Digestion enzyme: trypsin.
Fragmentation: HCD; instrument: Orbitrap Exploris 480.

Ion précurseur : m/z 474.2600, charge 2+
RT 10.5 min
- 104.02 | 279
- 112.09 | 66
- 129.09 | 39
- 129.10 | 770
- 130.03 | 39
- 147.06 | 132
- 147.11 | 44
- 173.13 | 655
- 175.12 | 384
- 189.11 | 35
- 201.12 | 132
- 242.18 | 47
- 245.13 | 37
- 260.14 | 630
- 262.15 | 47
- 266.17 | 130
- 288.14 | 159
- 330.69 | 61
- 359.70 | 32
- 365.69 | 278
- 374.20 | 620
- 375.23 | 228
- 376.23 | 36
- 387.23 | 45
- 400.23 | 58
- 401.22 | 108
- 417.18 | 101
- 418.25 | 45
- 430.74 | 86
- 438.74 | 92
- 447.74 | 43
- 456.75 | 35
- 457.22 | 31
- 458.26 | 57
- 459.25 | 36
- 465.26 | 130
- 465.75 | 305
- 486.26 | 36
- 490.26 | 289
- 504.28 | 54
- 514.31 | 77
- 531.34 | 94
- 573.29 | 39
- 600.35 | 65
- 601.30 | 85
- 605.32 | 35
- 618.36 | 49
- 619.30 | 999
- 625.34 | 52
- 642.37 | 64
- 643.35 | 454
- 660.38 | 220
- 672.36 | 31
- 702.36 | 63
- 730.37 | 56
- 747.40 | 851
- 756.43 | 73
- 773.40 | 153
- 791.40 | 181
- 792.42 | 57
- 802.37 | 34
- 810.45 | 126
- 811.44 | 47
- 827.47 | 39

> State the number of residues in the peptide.
Residue count: 8.

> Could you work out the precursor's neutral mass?
Neutral mass = 2 × (m/z − 1.00728) = 946.505 Da.

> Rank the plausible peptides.
1) SLKEDISR - fairly high, 90%

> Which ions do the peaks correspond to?
175.12 y1; 262.15 y2; 375.23 y3; 490.26 y4; 619.30 y5; 747.40 y6; 374.20 y6++; 430.74 y7++; 201.12 b2; 458.26 b4; 573.29 b5; 773.40 b7; 245.13 y2-NH3; 601.30 y5-H2O; 730.37 y6-NH3; 365.69 y6-NH3++; 173.13 a2; 465.26 prec-H2O++; 465.75 prec-NH3++; 242.18 int(LK); 486.26 int(LKED); 112.09 imm. R-NH3

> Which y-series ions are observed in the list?
y1, y2, y3, y4, y5, y6 and y7.

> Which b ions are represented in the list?
b2, b4, b5 and b7.